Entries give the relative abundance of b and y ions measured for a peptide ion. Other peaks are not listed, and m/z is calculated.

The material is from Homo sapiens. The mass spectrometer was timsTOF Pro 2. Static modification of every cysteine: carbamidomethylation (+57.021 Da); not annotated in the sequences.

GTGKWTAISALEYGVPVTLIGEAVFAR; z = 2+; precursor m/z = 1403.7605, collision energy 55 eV
631.3198 15 b6
973.5101 80 b10
1215.6368 15 b12
1272.7311 85 y12
1378.7002 15 b13
1534.7900 100 b15

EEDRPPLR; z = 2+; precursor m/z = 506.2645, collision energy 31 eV
288.2030 39 y2
374.1194 6 b3
385.2558 26 y3
482.3085 100 y4
530.2205 81 b4
627.2733 12 b5
724.3260 14 b6
837.4101 6 b7

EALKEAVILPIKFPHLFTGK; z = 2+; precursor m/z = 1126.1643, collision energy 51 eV
201.0870 42 b2
452.2504 77 y4
642.3457 29 b6
741.4141 60 b7
799.4461 33 y7
946.5145 36 y8
967.5823 100 b9
1074.6095 53 y9
1284.7463 77 y11
1397.8303 29 y12
1510.9144 100 y13
1609.9828 23 y14
1681.0200 32 y15

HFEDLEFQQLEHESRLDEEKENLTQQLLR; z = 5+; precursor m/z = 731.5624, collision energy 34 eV
288.2030 47 y2
401.2871 73 y3
459.7032 45 b7^2
523.7325 72 b8^2
529.2042 47 b4
529.3456 30 y4
587.7618 50 b9^2
621.8619 94 y10^2
642.2882 39 b5
644.3038 80 b10^2
657.4042 100 y5
750.9045 29 y12^2
758.4519 24 y6
771.3308 98 b6
871.5359 13 y7
918.3992 56 b7
985.5789 11 y8
986.5266 27 y16^2
1046.4578 11 b8
1051.0479 53 y17^2
1114.6215 71 y9
1119.5773 22 y18^2
1174.5164 30 b9
1184.0986 29 y19^2
1240.6406 45 y20^2
1287.6005 12 b10
1416.6431 25 b11
1500.8016 22 y12

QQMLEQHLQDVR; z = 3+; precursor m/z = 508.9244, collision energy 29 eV
274.1874 60 y2
384.2116 100 y6^2
448.2408 70 y7^2
512.7621 18 y8^2
517.2729 40 y4
569.3042 20 y9^2
630.3569 41 y5
767.4159 49 y6
1137.6011 9 y9

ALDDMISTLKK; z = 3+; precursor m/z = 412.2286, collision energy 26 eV
275.2078 32 y2
489.3395 10 y4
576.3715 100 y5
689.4556 53 y6
820.4961 27 y7
935.5230 12 y8
1050.5499 31 y9

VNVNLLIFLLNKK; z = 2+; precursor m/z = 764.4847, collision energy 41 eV
214.1186 27 b2
313.1870 20 b3
389.2507 11 y3
427.2299 40 b4
502.3347 37 y4
540.3140 100 b5
615.4188 17 y5
653.3981 36 b6
762.4872 50 y6
766.4822 24 b7
875.5713 58 y7
913.5505 32 b8
988.6553 53 y8
1101.7394 70 y9
1139.7188 19 b10
1215.7823 47 y10
1314.8508 15 y11
1428.8937 32 y12